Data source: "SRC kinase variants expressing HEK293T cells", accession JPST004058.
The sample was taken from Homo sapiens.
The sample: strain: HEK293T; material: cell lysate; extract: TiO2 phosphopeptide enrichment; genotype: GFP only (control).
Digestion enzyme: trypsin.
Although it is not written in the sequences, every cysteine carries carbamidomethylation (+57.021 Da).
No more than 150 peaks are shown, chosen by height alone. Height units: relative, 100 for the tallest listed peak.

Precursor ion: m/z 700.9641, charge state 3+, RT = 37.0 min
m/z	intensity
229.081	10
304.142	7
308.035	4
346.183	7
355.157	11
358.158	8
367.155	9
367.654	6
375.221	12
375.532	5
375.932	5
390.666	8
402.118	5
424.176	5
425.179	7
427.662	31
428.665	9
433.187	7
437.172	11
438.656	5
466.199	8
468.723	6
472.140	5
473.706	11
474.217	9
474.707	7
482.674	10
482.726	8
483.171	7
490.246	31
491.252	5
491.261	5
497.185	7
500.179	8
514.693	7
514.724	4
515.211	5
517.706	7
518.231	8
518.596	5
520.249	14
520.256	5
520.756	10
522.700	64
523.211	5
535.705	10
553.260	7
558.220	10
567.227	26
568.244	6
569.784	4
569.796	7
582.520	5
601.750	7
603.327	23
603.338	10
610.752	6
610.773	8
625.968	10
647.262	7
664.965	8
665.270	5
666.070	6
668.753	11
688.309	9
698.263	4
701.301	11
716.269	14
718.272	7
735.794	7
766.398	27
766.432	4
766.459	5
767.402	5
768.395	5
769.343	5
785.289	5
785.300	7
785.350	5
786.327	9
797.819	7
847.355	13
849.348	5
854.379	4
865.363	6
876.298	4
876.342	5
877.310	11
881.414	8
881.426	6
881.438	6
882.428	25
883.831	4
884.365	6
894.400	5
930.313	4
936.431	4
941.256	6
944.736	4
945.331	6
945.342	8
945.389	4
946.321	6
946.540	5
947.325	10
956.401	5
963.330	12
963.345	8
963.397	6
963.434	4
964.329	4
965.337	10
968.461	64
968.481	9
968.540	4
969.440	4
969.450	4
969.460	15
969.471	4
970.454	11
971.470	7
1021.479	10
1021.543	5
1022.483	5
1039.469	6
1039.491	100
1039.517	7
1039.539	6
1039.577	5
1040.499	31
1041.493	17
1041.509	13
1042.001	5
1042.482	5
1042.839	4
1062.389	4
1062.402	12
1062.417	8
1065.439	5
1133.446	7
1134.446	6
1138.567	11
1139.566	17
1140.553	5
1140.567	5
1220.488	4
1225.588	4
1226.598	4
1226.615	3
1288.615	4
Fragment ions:
375.221: y3+ +LDK
490.246: y4+ +D
603.338: y5+ +L
766.398: y6+ +Y
881.426: y7+ +D
968.461: y8+ +S
1039.491: y9+ +A
520.249: y9++
1138.567: y10+ +V
569.796: y10++
1225.588: y11+ +S
402.118: b3+ +S[Phospho]PH
515.211: b4+ +I
716.269: b6+ +SN
876.298: b7+ +C
438.656: b7++
963.345: b8+ +S
1062.402: b9+ +V
1133.446: b10+ +A
567.227: b10++
1220.488: b11+ +S
610.752: b11++
1021.479: y9-H2O+
785.350: y14-NH3++
304.142: b3-H3PO4+
497.185: b4-H2O+
698.263: b6-H2O+
865.363: b8-H3PO4+
945.331: b8-H2O+
946.321: b8-NH3+
433.187: b8-H3PO4++
482.726: b9-H3PO4++
522.700: b9-H2O++
518.231: b10-H3PO4++
558.220: b10-H2O++
797.819: b14-NH3++
491.252: y4+ iso1
520.756: y9++ iso1
767.402: y6+ iso1
1022.483: y9-H2O+ iso1
1134.446: b10+ iso1
1226.598: y11+ iso1
Top candidate: S[Phospho]PHISNCSVASDYLDLDK, probability 0.85
Modifications: phosphorylation on S1; Calculated monoisotopic mass: 2099.8871 Da; Precursor error: -7.9 ppm; Bonds covered: 12 of 17; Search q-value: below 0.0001; Precursor neutral mass: 2099.870 Da; Order taken from the database: S1-H3, S5-N6, L16-K18